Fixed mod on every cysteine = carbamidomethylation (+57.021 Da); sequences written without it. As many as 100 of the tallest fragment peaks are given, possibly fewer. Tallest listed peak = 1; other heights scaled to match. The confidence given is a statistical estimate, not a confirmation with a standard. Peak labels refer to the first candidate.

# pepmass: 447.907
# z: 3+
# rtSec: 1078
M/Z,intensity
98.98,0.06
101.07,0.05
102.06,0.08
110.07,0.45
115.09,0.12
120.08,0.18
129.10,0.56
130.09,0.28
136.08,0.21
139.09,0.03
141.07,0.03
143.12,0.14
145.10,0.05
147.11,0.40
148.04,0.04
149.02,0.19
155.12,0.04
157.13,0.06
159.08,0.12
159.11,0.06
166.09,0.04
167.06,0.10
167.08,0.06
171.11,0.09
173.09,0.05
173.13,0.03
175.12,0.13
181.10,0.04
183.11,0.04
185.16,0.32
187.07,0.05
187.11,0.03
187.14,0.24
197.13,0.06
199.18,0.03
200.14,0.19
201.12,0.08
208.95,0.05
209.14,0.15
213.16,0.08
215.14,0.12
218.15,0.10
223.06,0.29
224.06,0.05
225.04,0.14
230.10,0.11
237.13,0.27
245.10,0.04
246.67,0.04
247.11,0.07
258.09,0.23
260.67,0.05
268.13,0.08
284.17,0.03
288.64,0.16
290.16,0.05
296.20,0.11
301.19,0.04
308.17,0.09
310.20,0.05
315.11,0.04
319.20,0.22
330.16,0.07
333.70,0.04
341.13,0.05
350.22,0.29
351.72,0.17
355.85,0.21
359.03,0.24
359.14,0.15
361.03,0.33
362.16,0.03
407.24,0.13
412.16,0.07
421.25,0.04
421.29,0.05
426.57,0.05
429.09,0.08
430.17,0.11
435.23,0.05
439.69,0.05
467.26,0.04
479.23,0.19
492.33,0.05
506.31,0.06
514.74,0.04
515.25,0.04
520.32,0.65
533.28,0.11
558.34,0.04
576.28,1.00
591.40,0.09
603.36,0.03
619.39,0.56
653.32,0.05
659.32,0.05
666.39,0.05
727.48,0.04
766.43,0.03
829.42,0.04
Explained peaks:
147.11 → y(1) +K
218.15 → y(2) +A
319.20 → y(3) +T
479.23 → y(4) +C
576.28 → y(5) +P
288.64 → y(5)++
362.16 → y(6)++ +M(+15.99)
213.16 → b(2) +LV
350.22 → b(3) +H
520.32 → b(5) +VA
260.67 → b(5)++
619.39 → b(6) +V
310.20 → b(6)++
766.43 → b(7) +M(+15.99)
129.10 → y(1)-H2O
130.09 → y(1)-NH3
200.14 → y(2)-H2O
201.12 → y(2)-NH3
301.19 → y(3)-H2O
659.32 → y(6)-CH4SO
330.16 → y(6)-CH4SO++
829.42 → y(8)-CH4SO
185.16 → a(2)
492.33 → a(5)
591.40 → a(6)
426.57 → p-CH4SO+++
308.17 → internal HVA
341.13 → internal PCT-H2O
359.14 → internal PCT
407.24 → internal VHVA
430.17 → internal PCTA
110.07 → imm(H)
Match: LVHVAVM(+15.99)PCTAK (0.99)
PTMs: oxidation on M7
Elemental formula: C58H100N16O16S2
Bond coverage: 9 of 11
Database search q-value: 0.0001
Taxon: Acetivibrio thermocellus
Residues whose order the peaks leave open: L1-V2, V4-A5

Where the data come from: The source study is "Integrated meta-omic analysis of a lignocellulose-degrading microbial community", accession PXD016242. Peptides were generated by digestion with trypsin. The measurements used Q Exactive as the mass spectrometer and HCD for fragmentation.